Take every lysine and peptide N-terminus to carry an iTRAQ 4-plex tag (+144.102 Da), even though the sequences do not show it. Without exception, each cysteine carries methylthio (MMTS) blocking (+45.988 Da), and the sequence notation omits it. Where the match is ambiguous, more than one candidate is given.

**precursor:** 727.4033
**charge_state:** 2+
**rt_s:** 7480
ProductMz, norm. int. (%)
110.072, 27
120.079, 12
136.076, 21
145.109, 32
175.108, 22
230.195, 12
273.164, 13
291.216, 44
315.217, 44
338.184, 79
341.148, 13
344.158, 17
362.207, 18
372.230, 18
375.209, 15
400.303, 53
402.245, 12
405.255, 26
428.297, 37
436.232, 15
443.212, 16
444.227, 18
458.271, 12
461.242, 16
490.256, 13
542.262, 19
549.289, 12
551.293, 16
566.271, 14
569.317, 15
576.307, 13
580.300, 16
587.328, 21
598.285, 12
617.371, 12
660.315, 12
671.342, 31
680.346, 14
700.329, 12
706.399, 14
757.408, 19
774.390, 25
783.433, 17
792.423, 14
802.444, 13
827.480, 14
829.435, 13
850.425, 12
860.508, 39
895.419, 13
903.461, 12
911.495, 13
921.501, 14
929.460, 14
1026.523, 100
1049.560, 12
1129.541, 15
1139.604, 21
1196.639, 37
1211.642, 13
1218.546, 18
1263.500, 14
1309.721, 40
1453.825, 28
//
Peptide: LGIPYTVLDYR, 99%
PTMs: only the fixed ones
Mass error: -12.2 ppm
Bonds covered: 5 of 10
Protein: tRNA-specific 2-thiouridylase MnmA (mnmA, B5ENY8)
Residues: 59-69
Observed mass: 1452.792 Da
Order not shown by the fragments: Y5-D9, Y10-R11
Marked peaks: 136.076 is immonium Y, 145.109 is intact tag, 230.195 is a1, 315.217 is b2, 338.184 is y2, 400.303 is a3, 428.297 is b3, 461.242 is int PYTV, 929.460 is y7, 1026.523 is y8, 1139.604 is y9, 1196.639 is y10

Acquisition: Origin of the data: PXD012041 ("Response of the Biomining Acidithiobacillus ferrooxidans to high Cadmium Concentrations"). Organism(s): Acidithiobacillus ferrooxidans ATCC 53993. Recorded for this sample: strain: ATCC 53993; material: cells; itraq mix: control (114), adapted to 100 mM CdSO4 (115), 60 min shock in 75 mM CdSO4 (116). Cleaved with trypsin. Spectra were acquired on TripleTOF 5600.